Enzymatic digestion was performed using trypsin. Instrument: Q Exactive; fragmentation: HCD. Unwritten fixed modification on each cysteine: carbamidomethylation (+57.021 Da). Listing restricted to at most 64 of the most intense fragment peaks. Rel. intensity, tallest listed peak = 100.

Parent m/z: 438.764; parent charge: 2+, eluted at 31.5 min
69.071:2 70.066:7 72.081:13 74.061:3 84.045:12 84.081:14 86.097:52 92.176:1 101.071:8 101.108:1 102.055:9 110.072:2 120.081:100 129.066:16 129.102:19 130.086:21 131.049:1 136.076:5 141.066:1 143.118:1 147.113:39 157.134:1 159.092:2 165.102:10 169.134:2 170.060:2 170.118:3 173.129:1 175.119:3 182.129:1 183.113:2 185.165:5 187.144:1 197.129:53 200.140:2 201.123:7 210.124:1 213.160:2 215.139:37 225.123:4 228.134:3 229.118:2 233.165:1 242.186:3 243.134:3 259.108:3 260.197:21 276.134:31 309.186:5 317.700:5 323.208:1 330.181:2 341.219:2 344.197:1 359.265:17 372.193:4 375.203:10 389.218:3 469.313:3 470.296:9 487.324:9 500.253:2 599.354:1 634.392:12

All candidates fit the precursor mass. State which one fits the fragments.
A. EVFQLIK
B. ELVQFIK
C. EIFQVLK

Choose C, EIFQVLK.

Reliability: very high
Assignments: 72.081: imm. V, 84.045: imm. E-H2O, 84.081: imm. K-NH3, 86.097: imm. L/I, 101.071: imm. Q, 101.108: imm. K, 102.055: a1, 120.081: imm. F, 129.102: y1-H2O, 130.086: y1-NH3, 147.113: y1, 185.165: internal-VL-CO, 200.140: internal-QV-CO, 213.160: internal-VL, 215.139: a2, 225.123: b2-H2O, 228.134: internal-QV, 242.186: y2-H2O, 243.134: b2, 260.197: y2, 276.134: internal-FQ, 309.186: y5-NH3(2+), 317.700: y5(2+), 341.219: internal-QVL, 359.265: y3, 372.193: b3-H2O, 375.203: internal-FQV, 389.218: internal-IFQ, 469.313: y4-H2O, 470.296: y4-NH3, 487.324: y4, 500.253: b4-H2O, 634.392: y5